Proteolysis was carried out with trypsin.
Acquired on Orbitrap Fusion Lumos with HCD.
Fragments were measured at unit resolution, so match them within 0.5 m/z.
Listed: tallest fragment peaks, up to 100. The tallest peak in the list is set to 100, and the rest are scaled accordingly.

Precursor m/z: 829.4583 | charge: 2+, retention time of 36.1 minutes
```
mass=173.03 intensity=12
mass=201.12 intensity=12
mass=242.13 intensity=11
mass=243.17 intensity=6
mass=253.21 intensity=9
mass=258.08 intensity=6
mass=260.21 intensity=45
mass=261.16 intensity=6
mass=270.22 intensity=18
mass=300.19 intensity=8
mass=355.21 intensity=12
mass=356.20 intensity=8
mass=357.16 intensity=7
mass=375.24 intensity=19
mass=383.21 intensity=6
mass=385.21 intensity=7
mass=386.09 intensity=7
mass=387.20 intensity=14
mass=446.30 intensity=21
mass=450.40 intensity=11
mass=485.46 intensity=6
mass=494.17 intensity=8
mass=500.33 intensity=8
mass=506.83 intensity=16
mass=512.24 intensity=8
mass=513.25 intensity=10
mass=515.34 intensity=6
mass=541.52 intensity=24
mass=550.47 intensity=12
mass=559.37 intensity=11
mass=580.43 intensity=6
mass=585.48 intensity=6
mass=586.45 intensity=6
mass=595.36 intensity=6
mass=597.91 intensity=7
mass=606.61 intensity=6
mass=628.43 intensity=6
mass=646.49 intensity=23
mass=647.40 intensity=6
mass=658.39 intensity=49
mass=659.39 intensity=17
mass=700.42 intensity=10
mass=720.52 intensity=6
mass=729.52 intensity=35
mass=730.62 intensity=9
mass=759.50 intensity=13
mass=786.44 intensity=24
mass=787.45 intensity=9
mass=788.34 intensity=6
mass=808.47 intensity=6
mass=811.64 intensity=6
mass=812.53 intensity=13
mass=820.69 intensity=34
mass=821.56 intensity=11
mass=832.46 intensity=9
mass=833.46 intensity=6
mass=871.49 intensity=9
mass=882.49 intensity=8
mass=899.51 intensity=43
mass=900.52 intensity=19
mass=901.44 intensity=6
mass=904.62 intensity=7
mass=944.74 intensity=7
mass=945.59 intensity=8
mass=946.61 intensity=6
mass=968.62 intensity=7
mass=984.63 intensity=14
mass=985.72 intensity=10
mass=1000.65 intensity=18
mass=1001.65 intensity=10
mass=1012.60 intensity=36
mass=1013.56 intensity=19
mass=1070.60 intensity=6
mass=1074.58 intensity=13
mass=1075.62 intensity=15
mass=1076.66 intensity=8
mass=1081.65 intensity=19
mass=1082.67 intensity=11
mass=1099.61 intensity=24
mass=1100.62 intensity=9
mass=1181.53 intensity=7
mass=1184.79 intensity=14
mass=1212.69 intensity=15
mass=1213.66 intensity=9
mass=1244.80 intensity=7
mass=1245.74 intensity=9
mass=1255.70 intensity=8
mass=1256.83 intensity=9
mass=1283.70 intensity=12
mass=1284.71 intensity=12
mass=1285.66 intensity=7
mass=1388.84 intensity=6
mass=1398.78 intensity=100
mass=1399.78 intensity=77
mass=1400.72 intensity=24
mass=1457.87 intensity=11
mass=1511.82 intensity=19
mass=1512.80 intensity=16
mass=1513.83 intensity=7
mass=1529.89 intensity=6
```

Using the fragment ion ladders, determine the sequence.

Converting the precursor at m/z 829.4583 (2+) to neutral mass gives 1656.902 Da.

For the y series, read from the C-terminus and start from water plus a proton (19.018):
y2 260.21: +241.19 = maybe K/Q + L/I; order not shown
y3 375.24: +115.03 = D
y4 446.30: +71.06 = A
y5 559.37: +113.07 = L/I
y6 646.49: +87.12 = S
y7 759.50: +113.01 = L/I
y(n) 1000.65: +241.15 = maybe K/Q + L/I; order not shown
y(n) 1388.84: +388.19 = unidentified residues
From: last y ion; to: whole peptide (MH+); difference: 269.07 = maybe L/I + R; order not shown

b ladder as read from the N-terminus, with a proton (1.007) as the base:
b2 270.22: +269.21 = maybe L/I + R; order not shown
b3 385.21: +114.99 = D
b(n) 658.39: +273.18 = maybe S + W; order not shown
b(n) 729.52: +71.13 = A
b(n) 786.44: +56.92 = G
b(n) 899.51: +113.07 = L/I
b(n) 1012.60: +113.09 = L/I
b(n) 1099.61: +87.01 = S
b(n) 1212.69: +113.08 = L/I
b(n) 1283.70: +71.01 = A
b(n) 1398.78: +115.08 = D
b(n) 1511.82: +113.04 = L/I
Step from the final b ion to the whole peptide (MH+ - H2O): 128.08 = K/Q

Sequence with mass gaps: (269.21 Da)D(273.18 Da)AGLLSLADL(K/Q). L = Leu or Ile.

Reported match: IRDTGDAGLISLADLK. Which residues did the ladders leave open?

Gap 269.21 -> IR (269.185)
Gap 273.18 -> TGD (273.096)
Calculated mass 1656.905 Da; observed 1656.902 Da.

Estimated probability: 0.99
Peak annotations:
y2 +LK 260.21
y3 +D 375.24
y4 +A 446.30
y5 +L 559.37
y6 +S 646.49
y7 +I 759.50
y10 +AGL 1000.65
y14 1388.84
b2 +IR 270.22
b3 +D 385.21
b6 +TGD 658.39
b7 +A 729.52
b8 +G 786.44
b9 +L 899.51
b9^2+ 450.40
b10 +I 1012.60
b10^2+ 506.83
b11 +S 1099.61
b11^2+ 550.47
b12 +L 1212.69
b13 +A 1283.70
b14 +D 1398.78
b15 +L 1511.82
b2-NH3 253.21
b9-NH3 882.49
b11-H2O 1081.65
a5 515.34
a9 871.49
a10 984.63
y13-H2O or a13 1255.70
prec-H2O^2+ 820.69
y6 isotope 647.40
b6 isotope 659.39
b7 isotope 730.62
b8 isotope 787.45
b9 isotope 900.52
y10 isotope 1001.65
b10 isotope 1013.56
b11-H2O isotope 1082.67
b11 isotope 1100.62
b12 isotope 1213.66
b13 isotope 1284.71
b14 isotope 1399.78
b15 isotope 1512.80